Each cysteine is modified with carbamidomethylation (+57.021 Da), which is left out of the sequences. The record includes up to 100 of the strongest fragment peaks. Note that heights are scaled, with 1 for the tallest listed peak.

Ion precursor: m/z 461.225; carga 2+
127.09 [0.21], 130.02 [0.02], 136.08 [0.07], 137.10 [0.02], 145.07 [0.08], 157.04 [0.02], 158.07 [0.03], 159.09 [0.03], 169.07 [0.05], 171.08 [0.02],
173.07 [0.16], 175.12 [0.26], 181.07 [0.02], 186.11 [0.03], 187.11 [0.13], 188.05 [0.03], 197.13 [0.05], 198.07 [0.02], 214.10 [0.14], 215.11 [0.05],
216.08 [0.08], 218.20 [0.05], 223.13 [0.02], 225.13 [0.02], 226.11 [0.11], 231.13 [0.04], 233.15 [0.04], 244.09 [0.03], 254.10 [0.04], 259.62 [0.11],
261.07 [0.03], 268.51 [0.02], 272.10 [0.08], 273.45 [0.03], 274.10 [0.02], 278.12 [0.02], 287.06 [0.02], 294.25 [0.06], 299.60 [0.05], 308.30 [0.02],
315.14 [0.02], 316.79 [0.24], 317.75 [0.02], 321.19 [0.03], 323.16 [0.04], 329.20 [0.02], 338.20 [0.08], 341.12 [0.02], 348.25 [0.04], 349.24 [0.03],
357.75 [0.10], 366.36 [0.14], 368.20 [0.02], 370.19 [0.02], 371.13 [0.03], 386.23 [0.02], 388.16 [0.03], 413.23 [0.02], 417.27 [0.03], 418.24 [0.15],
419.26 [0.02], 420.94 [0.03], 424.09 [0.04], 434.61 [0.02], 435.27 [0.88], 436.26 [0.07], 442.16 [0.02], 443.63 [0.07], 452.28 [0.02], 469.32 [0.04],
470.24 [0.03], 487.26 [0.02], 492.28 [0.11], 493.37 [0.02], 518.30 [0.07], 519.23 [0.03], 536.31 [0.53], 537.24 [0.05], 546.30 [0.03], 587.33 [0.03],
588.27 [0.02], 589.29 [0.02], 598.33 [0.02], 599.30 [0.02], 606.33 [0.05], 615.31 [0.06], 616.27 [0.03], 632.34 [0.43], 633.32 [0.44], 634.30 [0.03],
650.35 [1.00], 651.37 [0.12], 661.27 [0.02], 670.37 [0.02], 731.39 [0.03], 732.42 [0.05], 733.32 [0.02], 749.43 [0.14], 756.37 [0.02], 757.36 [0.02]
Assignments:
136.08: immonium Y
145.07: a2
158.07: y1-NH3
173.07: b2
175.12: y1
254.10: b3-H2O
259.62: y4-H2O^2
272.10: b3
316.79: y5-H2O^2
321.19: y2-NH3
338.20: y2
366.36: y6-H2O^2
368.20: b4-H2O
386.23: b4
417.27: y3-H2O
418.24: y3-NH3
419.26: y3-NH3 13C
435.27: y3
436.26: y3 13C
469.32: b5-H2O
487.26: b5
518.30: y4-H2O
536.31: y4
537.24: y4 13C
633.32: y5-NH3
634.30: y5-NH3 13C
650.35: y5
651.37: y5 13C
731.39: y6-H2O
732.42: y6-NH3
733.32: y6-NH3 13C
749.43: y6
Best candidate: GDVNTPYR (high, 99%)
Modifications: none | Theoretical neutral mass: 920.4352 Da | Bonds covered: 6 of 7 | Measured neutral mass: 920.435 Da | Order not shown by the fragments: G1-D2

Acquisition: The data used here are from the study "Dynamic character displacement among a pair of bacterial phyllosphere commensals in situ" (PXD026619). Species listed for the study: Rhizobium sp. Leaf68 and Sphingomonas sp. Leaf257. Digestion protease: trypsin. Instrument used: Orbitrap Fusion. Fragmentation used: HCD. Low-resolution MS/MS; allow 0.5 m/z on fragment masses.